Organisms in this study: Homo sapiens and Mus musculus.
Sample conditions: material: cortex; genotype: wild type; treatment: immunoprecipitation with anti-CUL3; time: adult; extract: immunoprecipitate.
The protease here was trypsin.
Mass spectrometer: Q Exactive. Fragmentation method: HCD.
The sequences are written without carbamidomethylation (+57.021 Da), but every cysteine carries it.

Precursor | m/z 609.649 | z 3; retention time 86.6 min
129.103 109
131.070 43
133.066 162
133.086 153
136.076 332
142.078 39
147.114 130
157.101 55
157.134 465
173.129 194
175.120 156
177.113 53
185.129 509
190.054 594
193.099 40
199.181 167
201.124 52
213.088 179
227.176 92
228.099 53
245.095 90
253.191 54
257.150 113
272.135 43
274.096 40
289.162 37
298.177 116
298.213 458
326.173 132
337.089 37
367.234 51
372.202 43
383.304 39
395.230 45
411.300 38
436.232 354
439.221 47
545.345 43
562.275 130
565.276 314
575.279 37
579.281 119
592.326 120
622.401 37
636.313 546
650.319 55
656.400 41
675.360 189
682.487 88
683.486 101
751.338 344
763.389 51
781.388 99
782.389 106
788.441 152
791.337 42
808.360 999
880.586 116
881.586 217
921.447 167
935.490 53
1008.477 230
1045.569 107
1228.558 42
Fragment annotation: y1 175.12; y2 289.16; y3 436.23; y4 565.28; y5 636.31; y6 751.34; y7 808.36; y8 921.45; y9 1008.48; y11 1228.56; b2 185.13; b3 298.21; b4 411.30; b7 656.40; y2-NH3 272.14; y7-NH3 791.34; a2 157.13; a4 383.30; internal-IS-CO 173.13; internal-LL-CO 199.18; internal-IS 201.12; internal-LL 227.18; imm. Y 136.08
Best hit: ALLISTGYSLGDAEFNR
Certainty: 99%
Competing matches: none found
Modifications: none
Formula: C81H127N21O27
Theoretical neutral mass: 1825.9210 Da
Matched intensity: 57%
Source protein: Actinin alpha 4 (Actn4, A0A1L1SV25)
Location: 818-834
Residues whose order the peaks leave open: A1-L2, S5-T6